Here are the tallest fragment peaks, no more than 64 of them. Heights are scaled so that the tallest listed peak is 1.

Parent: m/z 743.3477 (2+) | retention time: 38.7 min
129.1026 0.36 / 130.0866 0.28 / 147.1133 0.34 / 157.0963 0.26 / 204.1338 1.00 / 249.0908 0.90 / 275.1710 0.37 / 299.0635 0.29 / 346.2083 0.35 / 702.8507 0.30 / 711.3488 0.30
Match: M[Oxidation]TGFSDKEEVAAGK, probability 90%
Modifications: oxidation on M1 | Explained intensity: 82% | Bond coverage: 5 of 13 | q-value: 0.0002 | Source protein: DJ-1/PfpI domain-containing protein (CHLRE_01g004900v5, A0A2K3E4Y8) | Residues whose order the peaks leave open: M1-T2, G3-V10
Fragment matches:
129.1026  y_1-H2O
130.0866  y_1-NH3
147.1133  y_1
204.1338  y_2
249.0908  b_2
275.1710  y_3
346.2083  y_4
711.3488  precursor-CH4SO^2

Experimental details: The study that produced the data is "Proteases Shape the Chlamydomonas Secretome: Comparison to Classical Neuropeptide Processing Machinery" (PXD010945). organism=Chlamydomonas reinhardtii. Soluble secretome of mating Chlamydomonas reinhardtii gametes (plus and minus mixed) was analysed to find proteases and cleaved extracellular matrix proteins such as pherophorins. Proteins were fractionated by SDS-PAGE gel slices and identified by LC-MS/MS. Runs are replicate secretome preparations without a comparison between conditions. The digestion used trypsin. Acquired on Orbitrap Fusion.